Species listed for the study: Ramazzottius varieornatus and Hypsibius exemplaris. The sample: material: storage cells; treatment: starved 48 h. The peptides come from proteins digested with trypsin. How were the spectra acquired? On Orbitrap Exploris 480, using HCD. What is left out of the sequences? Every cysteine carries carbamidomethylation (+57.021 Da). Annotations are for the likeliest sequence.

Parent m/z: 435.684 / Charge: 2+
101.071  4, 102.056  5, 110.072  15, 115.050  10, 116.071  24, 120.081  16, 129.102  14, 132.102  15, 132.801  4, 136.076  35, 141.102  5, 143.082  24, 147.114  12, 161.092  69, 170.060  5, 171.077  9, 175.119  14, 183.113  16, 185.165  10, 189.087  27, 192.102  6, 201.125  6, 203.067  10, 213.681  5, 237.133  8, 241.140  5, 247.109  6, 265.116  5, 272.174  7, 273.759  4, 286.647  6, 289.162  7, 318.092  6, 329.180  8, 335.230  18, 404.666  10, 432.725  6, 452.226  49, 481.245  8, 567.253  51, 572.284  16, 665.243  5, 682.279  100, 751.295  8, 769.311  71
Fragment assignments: y1 +R (175.119), y2 +N (289.162), y3 +Y (452.226), y4 +D (567.253), y5 +D (682.279), y6 +S (769.311), b2 +TS (189.087), y6-H2O (751.295), b2-H2O (171.077), a2 (161.092), internal SD (203.067), internal SDD (318.092), Imm-Y (136.076)
Putative peptide: TSDDYNR
Probability correct: 0.99
Competing matches: -
Mods: none
Molecular formula: C34H51N11O16
Theoretical neutral mass: 869.3515 Da
Backbone bonds with an ion: 6 of 6
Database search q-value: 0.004
Protein: Uncharacterized protein (RvY_12594-1, A0A1D1VK14)
Residues the ladder does not order: none